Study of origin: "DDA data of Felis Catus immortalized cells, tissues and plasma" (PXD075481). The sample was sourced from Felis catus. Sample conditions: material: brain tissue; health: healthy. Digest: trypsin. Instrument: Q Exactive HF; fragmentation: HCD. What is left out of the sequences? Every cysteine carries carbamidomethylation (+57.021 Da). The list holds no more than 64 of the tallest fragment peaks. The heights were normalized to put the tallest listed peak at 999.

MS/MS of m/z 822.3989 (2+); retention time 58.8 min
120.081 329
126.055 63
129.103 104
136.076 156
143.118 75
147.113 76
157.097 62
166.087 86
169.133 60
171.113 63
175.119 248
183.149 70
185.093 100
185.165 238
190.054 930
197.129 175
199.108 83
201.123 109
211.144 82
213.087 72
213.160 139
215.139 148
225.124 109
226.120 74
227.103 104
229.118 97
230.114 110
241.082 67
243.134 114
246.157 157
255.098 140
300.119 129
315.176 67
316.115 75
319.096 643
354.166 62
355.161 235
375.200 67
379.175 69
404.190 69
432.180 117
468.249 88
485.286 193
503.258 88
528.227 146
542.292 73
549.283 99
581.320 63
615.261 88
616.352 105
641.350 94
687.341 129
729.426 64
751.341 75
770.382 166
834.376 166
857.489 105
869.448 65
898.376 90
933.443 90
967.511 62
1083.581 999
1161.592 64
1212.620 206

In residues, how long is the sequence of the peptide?
Residue count: 13.

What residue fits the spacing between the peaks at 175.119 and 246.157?
It works out to 71.038, which fits alanine (A) (residue mass 71.037).

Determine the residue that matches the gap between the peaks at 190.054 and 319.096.
Difference 129.042, in line with glutamate (E) (residue mass 129.043).

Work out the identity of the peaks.
- y1, 175.119
- b1, 190.054
- internal EP-CO, 199.108
- internal EL-CO, 215.139
- internal EL-H2O, 225.124
- internal EP, 227.103
- internal EL, 243.134
- y2, 246.157
- b2-CH4SO, 255.098
- b2, 319.096
- internal PEQ, 355.161
- y3, 375.200
- a3, 404.190
- b3, 432.180
- internal PEQL, 468.249
- y4, 503.258
- y9 2+, 542.292
- y6, 729.426
- y7, 857.489
- y9, 1083.581
- y10, 1212.620

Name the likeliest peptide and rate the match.
[Acetyl]-M[Oxidation]ELEPEQLLQEAR
Assignment confidence: 99%

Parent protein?
Fibronectin type-III domain-containing protein (CRLF3, A0ABI8ADZ8), residues 1 to 13.

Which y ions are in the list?
y1, y2, y3, y4, y6, y7, y9 and y10.

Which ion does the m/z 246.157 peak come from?
m/z 246.157 is y2: the last 2 residues (AR), charge 1+.